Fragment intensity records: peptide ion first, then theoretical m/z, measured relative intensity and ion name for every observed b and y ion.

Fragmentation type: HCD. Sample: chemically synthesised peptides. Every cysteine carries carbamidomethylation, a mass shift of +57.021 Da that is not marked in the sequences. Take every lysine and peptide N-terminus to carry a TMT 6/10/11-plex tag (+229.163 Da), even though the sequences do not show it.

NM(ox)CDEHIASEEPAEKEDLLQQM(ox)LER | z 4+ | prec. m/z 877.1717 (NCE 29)
175.119; 0.09 y1
344.213; 0.02 b1
417.246; 0.02 y3
491.249; 0.02 b2
516.707; 1.00 b6++
573.250; 0.25 b7++
608.768; 0.22 b8++
649.014; 0.01 y14+++
651.279; 0.02 b3
652.284; 0.06 b9++
692.340; 0.02 y5
716.805; 0.06 b10++
766.306; 0.26 b4
781.327; 0.13 b11++
820.398; 0.03 y6
820.707; 0.03 b17+++
824.451; 0.04 y11++
858.401; 0.02 b18+++
871.113; 0.04 y20+++
888.972; 0.03 y12++
895.349; 0.47 b5
914.127; 0.02 y21+++
924.490; 0.02 y13++
933.482; 0.03 y7
973.017; 0.34 y14++
1032.408; 0.11 b6
1037.538; 0.10 y15++
1046.566; 0.08 y8
1102.059; 0.08 y16++
1145.575; 0.22 y17++
1161.593; 0.03 y9
1181.094; 0.50 y18++
1237.636; 0.16 y19++
1290.636; 0.02 y10
1561.646; 0.01 b11

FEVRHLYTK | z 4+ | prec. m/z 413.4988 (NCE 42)
376.276; 1.00 y1
377.239; 0.21 b1
381.229; 0.96 b4++
449.758; 0.28 b5++
477.323; 0.72 y2
506.281; 0.48 b2
605.350; 0.22 b3
640.387; 0.11 y3
761.451; 0.21 b4

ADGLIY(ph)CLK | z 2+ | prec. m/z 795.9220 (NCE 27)
301.207; 0.16 b1
376.276; 0.33 y1
416.234; 1.00 b2
473.256; 0.07 b3
489.360; 0.05 y2
586.340; 0.17 b4
649.390; 0.04 y3
699.424; 0.18 b5
892.420; 0.15 y4
942.453; 0.06 b6
1005.504; 0.12 y5
1118.588; 0.04 y6
1175.610; 0.56 y7
1215.568; 0.09 b8
1290.637; 0.07 y8

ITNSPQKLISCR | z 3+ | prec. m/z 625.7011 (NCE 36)
175.119; 0.47 y1
335.150; 0.07 y2
343.254; 0.56 b1
422.182; 0.24 y3
444.302; 0.17 b2
503.307; 0.07 y6++
535.266; 0.16 y4
558.345; 0.30 b3
567.337; 0.03 y7++
614.377; 0.71 b7++
615.863; 0.41 y8++
645.377; 0.46 b4
648.350; 0.19 y5
659.379; 0.23 y9++
670.919; 0.67 b8++
716.401; 0.21 y10++
727.461; 0.44 b9++
742.430; 0.01 b5
766.924; 1.00 y11++
770.977; 0.17 b10++
850.992; 0.39 b11++
870.488; 0.07 b6
1005.608; 0.06 y6
1133.666; 0.03 y7
1230.719; 0.11 y8
1431.794; 0.03 y10
1532.842; 0.03 y11

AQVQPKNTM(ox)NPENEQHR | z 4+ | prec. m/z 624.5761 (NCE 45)
175.119; 0.34 y1
301.207; 0.25 b1
312.178; 0.09 y2
429.266; 1.00 b2
440.236; 0.12 y3
455.212; 0.06 y7++
528.334; 0.46 b3
555.855; 0.12 b6++
569.279; 0.07 y4
612.877; 0.12 b7++
656.393; 0.28 b4
663.401; 0.09 b8++
683.322; 0.27 y5
753.446; 0.05 b5
812.365; 0.16 y6
909.417; 0.27 y7
1023.460; 0.08 y8

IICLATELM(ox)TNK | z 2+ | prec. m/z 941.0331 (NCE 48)
343.254; 1.00 b1
376.276; 0.21 y1
456.338; 0.44 b2
490.319; 0.31 y2
591.366; 0.11 y3
616.369; 0.43 b3
729.453; 0.14 b4
800.490; 0.14 b5
901.538; 0.06 b6
1030.580; 0.04 b7

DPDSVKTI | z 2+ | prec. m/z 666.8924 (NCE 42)
345.197; 1.00 b1
442.250; 0.02 b2
550.821; 0.12 b6++
557.277; 0.41 b3
590.407; 0.22 y3
601.345; 0.05 b7++
644.309; 0.17 b4
689.476; 0.05 y4
743.377; 0.13 b5
776.508; 0.26 y5
891.535; 0.05 y6
988.588; 0.39 y7

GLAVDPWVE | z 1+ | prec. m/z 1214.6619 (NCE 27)
400.276; 0.02 b2
471.313; 0.06 b3
530.261; 0.02 y4
570.381; 0.12 b4
685.408; 1.00 b5
782.461; 0.01 b6
968.540; 0.10 b7
1067.609; 0.19 b8

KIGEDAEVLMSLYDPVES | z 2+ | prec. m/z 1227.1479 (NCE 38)
235.092; 0.04 y2
334.161; 0.03 y3
431.214; 0.19 y4
546.241; 0.03 y5
587.428; 0.21 b1
700.512; 0.09 b2
707.421; 1.00 b9++
757.534; 0.03 b3
772.942; 0.21 b10++
816.458; 0.13 b11++
886.576; 0.07 b4
1001.603; 0.28 b5
1012.045; 0.01 b14++
1072.640; 0.07 b6
1201.683; 0.34 b7
1300.751; 0.18 b8
1413.835; 0.10 b9
1544.876; 0.03 b10
1631.908; 0.01 b11

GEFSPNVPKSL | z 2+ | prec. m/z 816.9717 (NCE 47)
287.192; 0.30 b1
416.234; 1.00 b2
563.303; 0.46 b3
576.392; 0.11 y3
650.335; 0.55 b4
673.445; 0.59 y4
747.387; 0.03 b5
772.513; 0.04 y5
861.430; 0.40 b6
960.499; 0.05 b7
983.609; 0.01 y7